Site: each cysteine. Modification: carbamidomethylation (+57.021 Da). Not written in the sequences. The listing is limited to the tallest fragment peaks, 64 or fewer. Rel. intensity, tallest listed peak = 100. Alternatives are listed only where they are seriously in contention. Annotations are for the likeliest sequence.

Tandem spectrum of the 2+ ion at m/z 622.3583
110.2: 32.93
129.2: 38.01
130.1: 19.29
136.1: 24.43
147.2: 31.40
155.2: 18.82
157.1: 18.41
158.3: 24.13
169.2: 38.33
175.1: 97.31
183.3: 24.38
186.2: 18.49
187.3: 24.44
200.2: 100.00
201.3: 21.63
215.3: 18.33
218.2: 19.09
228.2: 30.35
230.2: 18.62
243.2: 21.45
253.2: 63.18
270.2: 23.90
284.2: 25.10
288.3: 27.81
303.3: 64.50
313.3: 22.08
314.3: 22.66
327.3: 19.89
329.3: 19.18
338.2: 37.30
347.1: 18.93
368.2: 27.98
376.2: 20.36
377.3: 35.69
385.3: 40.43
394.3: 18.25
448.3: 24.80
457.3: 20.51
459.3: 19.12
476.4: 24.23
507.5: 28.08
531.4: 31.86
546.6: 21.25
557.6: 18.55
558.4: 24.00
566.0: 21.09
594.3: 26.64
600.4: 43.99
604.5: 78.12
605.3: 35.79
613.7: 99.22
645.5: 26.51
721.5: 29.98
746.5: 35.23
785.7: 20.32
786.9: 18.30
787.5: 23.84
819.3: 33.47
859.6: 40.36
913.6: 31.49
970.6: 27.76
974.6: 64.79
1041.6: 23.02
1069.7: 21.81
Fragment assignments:
ion	m/z
y1-H2O	157.1
y1	175.1
b2-NH3	253.2
b2	270.2
y3-H2O	313.3
y3-NH3 or y6-H2O(2+)	314.3
b3-NH3	368.2
b3	385.3
b8(2+)	457.3
y4	459.3
y5	558.4
y10(2+)	566.0
precursor-H2O(2+)	613.7
y6	645.5
y7	746.5
y8	859.6
b8	913.6
b9	970.6
y9	974.6
a10	1041.6
b10	1069.7
ID: IRDLTSVQGVR
Chance of being right: 99%
Modifications: none
Formula: C52H94N18O17
Precursor mass error: -1.9 ppm
Intensity explained: 38%
Backbone bonds with an ion: 10 of 10
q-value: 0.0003
Precursor neutral mass: 1242.702 Da
Residues whose order the peaks leave open: none

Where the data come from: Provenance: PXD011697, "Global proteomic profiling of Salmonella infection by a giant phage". Sample conditions: organism: Salmonella enterica serovar Typhimurium; material: cells; medium: M9CA medium with glucose. Digestion was done with trypsin. Measured on Orbitrap Fusion Lumos. Fragment m/z values are accurate only to about 0.5.